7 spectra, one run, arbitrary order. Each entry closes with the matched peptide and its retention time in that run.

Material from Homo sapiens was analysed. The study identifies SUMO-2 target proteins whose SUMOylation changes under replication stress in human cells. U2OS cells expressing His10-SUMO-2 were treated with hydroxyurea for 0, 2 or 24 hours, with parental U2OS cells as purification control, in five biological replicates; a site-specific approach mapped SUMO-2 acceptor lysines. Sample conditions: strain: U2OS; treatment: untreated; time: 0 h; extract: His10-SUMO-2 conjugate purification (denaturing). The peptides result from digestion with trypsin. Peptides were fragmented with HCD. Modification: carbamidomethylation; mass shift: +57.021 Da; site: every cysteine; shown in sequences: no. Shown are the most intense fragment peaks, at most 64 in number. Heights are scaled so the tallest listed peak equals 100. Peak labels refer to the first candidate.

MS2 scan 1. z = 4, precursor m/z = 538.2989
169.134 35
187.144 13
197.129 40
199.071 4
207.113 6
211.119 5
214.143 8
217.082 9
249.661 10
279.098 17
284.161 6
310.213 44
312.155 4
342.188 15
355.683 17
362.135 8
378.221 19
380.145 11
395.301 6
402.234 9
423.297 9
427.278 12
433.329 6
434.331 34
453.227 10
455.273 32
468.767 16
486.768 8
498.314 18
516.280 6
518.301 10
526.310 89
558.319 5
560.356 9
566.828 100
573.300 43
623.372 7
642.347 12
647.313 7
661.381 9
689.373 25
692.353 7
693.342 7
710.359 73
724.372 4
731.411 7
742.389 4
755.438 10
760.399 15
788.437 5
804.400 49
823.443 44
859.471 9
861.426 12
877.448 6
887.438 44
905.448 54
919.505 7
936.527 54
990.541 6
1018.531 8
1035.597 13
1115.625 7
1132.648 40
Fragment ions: 402.234 -> y4, 516.280 -> y5, 573.300 -> y6, 710.359 -> y7, 355.683 -> y7^2, 823.443 -> y8, 936.527 -> y9, 468.767 -> y9^2, 1035.597 -> y10, 518.301 -> y10^2, 1132.648 -> y11, 566.828 -> y11^2, 378.221 -> y11^3, 623.372 -> y12^2, 731.411 -> y14^2, 342.188 -> b3, 455.273 -> b4, 526.310 -> b5, 689.373 -> b6, 804.400 -> b7, 905.448 -> b8, 453.227 -> b8^2, 1018.531 -> b9, 692.353 -> y7-H2O, 919.505 -> y9-NH3, 1115.625 -> y11-NH3, 558.319 -> y11-NH3^2, 211.119 -> b2-NH3, 887.438 -> b8-H2O, 427.278 -> a4, 498.314 -> a5, 661.381 -> a6, 877.448 -> a8, 990.541 -> a9, 169.134 -> internal PV-CO, 197.129 -> internal PV, 199.071 -> internal DT-H2O, 217.082 -> internal DT, 279.098 -> internal YD, 310.213 -> internal LPV, 362.135 -> internal YDT-H2O, 380.145 -> internal YDT, 423.297 -> internal LPVL, 560.356 -> internal PVLIH
Leading candidate: ARNLAYDTLPVLIHGNGPTK
Confidence: 99%
Recorded at 58.4 min

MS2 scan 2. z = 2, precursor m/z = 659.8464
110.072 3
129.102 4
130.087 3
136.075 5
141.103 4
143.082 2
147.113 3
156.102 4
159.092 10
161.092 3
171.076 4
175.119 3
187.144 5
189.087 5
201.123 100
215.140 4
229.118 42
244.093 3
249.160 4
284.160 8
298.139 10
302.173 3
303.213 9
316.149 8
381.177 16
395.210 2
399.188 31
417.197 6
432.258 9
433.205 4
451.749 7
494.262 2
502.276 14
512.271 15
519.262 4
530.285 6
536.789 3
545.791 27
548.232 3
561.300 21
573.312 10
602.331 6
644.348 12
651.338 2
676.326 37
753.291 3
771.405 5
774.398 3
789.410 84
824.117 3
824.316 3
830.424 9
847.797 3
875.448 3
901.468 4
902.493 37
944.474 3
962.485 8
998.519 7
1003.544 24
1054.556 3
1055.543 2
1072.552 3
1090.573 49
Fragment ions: 147.113 -> y1, 303.213 -> y2, 432.258 -> y3, 561.300 -> y4, 676.326 -> y5, 789.410 -> y6, 395.210 -> y6^2, 902.493 -> y7, 451.749 -> y7^2, 1003.544 -> y8, 502.276 -> y8^2, 1090.573 -> y9, 545.791 -> y9^2, 602.331 -> y10^2, 229.118 -> b2, 316.149 -> b3, 417.197 -> b4, 530.285 -> b5, 129.102 -> y1-H2O, 130.087 -> y1-NH3, 771.405 -> y6-H2O, 1072.552 -> y9-H2O, 536.789 -> y9-H2O^2, 298.139 -> b3-H2O, 399.188 -> b4-H2O, 512.271 -> b5-H2O, 201.123 -> a2, 651.338 -> precursor-NH3^2, 161.092 -> internal ST-CO, 171.076 -> internal ST-H2O, 187.144 -> internal TI-CO, 189.087 -> internal ST, 215.140 -> internal TI, 284.160 -> internal IST-H2O, 302.173 -> internal IST
Leading candidate: DISTILDEERK
Confidence: 99%
Recorded at 52.1 min

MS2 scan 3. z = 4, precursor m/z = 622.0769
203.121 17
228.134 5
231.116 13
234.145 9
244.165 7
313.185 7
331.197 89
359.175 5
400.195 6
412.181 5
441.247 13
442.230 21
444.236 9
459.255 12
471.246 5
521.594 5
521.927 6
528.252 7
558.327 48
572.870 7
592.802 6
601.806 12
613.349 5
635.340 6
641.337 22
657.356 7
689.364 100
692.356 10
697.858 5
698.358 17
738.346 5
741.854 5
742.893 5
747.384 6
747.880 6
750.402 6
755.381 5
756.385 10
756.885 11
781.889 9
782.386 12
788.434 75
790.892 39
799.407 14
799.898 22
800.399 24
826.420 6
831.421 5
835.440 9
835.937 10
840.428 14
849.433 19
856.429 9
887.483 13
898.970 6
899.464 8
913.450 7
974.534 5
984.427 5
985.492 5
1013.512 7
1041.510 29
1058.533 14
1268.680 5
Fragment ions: 234.145 -> y2, 331.197 -> y3, 459.255 -> y4, 558.327 -> y5, 689.364 -> y6, 788.434 -> y7, 974.534 -> y9, 400.195 -> b4, 528.252 -> b6, 641.337 -> b7, 698.358 -> b8, 799.407 -> b9, 856.429 -> b10, 913.450 -> b11, 1041.510 -> b12, 1268.680 -> b14, 692.356 -> b15^2, 756.385 -> b17^2, 799.898 -> b18^2, 849.433 -> b19^2, 898.970 -> b20^2, 313.185 -> y3-H2O, 441.247 -> y4-H2O, 442.230 -> y4-NH3, 835.440 -> y17-NH3^2, 782.386 -> b9-NH3, 747.384 -> b17-H2O^2, 790.892 -> b18-H2O^2, 840.428 -> b19-H2O^2, 1013.512 -> a12, 203.121 -> internal VM-CO, 228.134 -> internal VQ, 231.116 -> internal VM, 359.175 -> internal MVQ, 747.880 -> b17-H2O^2 isotope, 756.885 -> b17^2 isotope, 800.399 -> b18^2 isotope, 835.937 -> y17-NH3^2 isotope, 899.464 -> b20^2 isotope
Leading candidate: ADGRAGLGTGGQKVN[Deamidated]GASVVMVQPSK
Confidence: 98%
Recorded at 41.8 min

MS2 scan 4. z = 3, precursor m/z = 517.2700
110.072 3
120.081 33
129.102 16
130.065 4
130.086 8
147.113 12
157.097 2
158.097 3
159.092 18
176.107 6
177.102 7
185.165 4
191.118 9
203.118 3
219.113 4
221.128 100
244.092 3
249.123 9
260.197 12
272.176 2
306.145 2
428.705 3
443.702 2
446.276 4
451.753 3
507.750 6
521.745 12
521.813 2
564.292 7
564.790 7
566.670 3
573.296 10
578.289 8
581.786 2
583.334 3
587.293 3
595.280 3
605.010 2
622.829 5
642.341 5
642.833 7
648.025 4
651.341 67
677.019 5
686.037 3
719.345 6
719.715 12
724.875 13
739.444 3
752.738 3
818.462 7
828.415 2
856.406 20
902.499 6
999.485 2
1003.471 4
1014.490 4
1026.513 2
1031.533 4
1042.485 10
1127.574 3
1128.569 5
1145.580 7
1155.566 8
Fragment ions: 147.113 -> y1, 260.197 -> y2, 446.276 -> y3, 583.334 -> y4, 902.499 -> y6, 451.753 -> y6^2, 1031.533 -> y7, 1145.580 -> y8, 573.296 -> y8^2, 622.829 -> y9^2, 651.341 -> y10^2, 724.875 -> y11^2, 249.123 -> b2, 306.145 -> b3, 129.102 -> y1-H2O, 130.086 -> y1-NH3, 1127.574 -> y8-H2O, 564.292 -> y8-H2O^2, 642.341 -> y10-H2O^2, 642.833 -> y10-NH3^2, 221.128 -> a2, 157.097 -> internal GV, 244.092 -> internal NE, 110.072 -> imm(H), 120.081 -> imm(F), 159.092 -> imm(W), 564.790 -> y8-H2O^2 isotope
Leading candidate: TFGVNEYRHWIK
Confidence: 99%
Recorded at 51.8 min

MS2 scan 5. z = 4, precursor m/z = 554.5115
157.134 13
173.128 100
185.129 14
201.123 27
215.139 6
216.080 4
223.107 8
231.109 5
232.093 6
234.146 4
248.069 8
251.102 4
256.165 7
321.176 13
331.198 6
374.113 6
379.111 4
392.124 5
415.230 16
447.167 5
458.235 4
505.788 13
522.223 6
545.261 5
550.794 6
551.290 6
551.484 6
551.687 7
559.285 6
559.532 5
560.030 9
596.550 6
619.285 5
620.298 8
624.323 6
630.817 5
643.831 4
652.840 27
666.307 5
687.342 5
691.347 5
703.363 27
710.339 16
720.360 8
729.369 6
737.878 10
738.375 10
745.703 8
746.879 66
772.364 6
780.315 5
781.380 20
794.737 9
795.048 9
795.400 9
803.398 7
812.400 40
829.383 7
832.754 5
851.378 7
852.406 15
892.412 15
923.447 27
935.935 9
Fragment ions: 234.146 -> y2, 321.176 -> y3, 458.235 -> y4, 559.285 -> y5, 687.342 -> y6, 550.794 -> y10^2, 624.323 -> y11^2, 652.840 -> y12^2, 703.363 -> y13^2, 746.879 -> y14^2, 812.400 -> y15^2, 892.412 -> y16^2, 935.935 -> y17^2, 201.123 -> b2, 643.831 -> y12-H2O^2, 737.878 -> y14-H2O^2, 803.398 -> y15-H2O^2, 173.128 -> a2, 232.093 -> internal SGS, 248.069 -> internal SC, 379.111 -> internal SCM, 392.124 -> internal SGSC, 551.290 -> y10^2 isotope, 738.375 -> y14-H2O^2 isotope
Leading candidate: TVSGSCMSTGFSRAVQTHSSK
Confidence: 99%
Recorded at 37.0 min

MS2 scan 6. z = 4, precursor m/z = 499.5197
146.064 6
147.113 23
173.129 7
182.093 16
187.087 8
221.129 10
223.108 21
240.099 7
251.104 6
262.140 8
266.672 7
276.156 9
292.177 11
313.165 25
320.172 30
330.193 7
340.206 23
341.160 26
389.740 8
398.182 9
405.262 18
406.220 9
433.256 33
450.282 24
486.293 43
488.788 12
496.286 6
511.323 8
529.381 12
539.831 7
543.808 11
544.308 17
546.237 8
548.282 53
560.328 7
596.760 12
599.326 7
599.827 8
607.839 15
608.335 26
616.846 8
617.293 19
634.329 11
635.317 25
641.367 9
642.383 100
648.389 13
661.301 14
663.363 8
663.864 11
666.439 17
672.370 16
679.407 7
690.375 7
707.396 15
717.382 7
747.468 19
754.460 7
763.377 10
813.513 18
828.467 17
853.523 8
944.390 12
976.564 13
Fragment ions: 147.113 -> y1, 529.381 -> y4, 666.439 -> y5, 813.513 -> y6, 976.564 -> y7, 488.788 -> y7^2, 616.846 -> y9^2, 320.172 -> b2, 433.256 -> b3, 548.282 -> b4, 635.317 -> b5, 763.377 -> b6, 544.308 -> y8-NH3^2, 608.335 -> y9-NH3^2, 672.370 -> y10-NH3^2, 292.177 -> a2, 405.262 -> a3
Leading candidate: RYLN[Deamidated]SQQQYFHRLLK
Confidence: 98%
Recorded at 49.9 min

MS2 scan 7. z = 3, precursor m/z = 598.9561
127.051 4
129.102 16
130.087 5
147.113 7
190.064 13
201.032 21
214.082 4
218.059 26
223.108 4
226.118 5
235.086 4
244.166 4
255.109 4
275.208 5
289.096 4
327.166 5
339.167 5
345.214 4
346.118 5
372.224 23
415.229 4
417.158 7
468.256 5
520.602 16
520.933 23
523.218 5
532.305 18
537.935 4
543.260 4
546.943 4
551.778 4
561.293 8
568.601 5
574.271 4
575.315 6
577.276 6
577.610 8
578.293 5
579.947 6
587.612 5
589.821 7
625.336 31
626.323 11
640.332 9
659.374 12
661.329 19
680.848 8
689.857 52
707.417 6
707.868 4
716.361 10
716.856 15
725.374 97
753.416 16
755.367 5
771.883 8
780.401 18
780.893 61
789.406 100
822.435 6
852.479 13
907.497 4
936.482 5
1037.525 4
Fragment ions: 147.113 -> y1, 707.417 -> y6, 907.497 -> y8, 532.305 -> y9^2, 589.821 -> y10^2, 625.336 -> y11^2, 689.857 -> y12^2, 725.374 -> y13^2, 789.406 -> y14^2, 579.947 -> y15^3, 218.059 -> b2, 346.118 -> b3, 417.158 -> b4, 129.102 -> y1-H2O, 130.087 -> y1-NH3, 680.848 -> y12-H2O^2, 716.856 -> y13-NH3^2, 780.401 -> y14-H2O^2, 780.893 -> y14-NH3^2, 190.064 -> a2, 289.096 -> internal CQ
Leading candidate: GCQAEADRAEVSRFAK
Confidence: 99%
Recorded at 32.2 min